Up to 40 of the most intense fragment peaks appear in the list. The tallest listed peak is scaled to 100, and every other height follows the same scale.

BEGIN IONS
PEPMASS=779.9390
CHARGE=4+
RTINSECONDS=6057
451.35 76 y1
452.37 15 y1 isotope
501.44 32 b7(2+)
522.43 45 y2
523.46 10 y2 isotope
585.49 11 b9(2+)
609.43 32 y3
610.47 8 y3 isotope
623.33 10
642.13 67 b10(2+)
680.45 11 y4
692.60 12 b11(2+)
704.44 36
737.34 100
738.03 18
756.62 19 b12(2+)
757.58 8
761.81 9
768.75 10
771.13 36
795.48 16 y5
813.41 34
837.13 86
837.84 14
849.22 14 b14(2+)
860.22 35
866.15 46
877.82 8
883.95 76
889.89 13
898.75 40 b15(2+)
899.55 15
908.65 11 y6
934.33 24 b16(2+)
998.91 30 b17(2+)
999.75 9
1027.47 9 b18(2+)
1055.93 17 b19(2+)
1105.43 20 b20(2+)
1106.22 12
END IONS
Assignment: (tmtpro)-SPRPTSAPAITQGQVAEGGVLDASAK(tmtpro)
How sure: 99%
Also possible: none in contention
Modifications: a TMTpro tag on the N-terminus and a TMTpro tag on K26
Mass error: +4.7 ppm
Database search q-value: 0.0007
Protein: Protein 4.1 (EPB41, P11171)
Protein positions: 555-580
Organism: Homo sapiens
Observed mass: 3115.727 Da
Order not fixed by the main ion series: S1-A7, P8-A9, G13-Q14

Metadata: Organism: Homo sapiens. Recorded for this sample: strain: HEK293A; material: cells; extract: streptavidin pulldown of biotinylated proteins; multiplexed conditions: Galphaq(Q209L)-TurboID, Galphaq(wild type)-TurboID, TurboID-CaaX control. The protease here was trypsin. MS instrument: Orbitrap Fusion | fragmentation: CID. Fragment masses are of low resolution, good to about 0.5 m/z.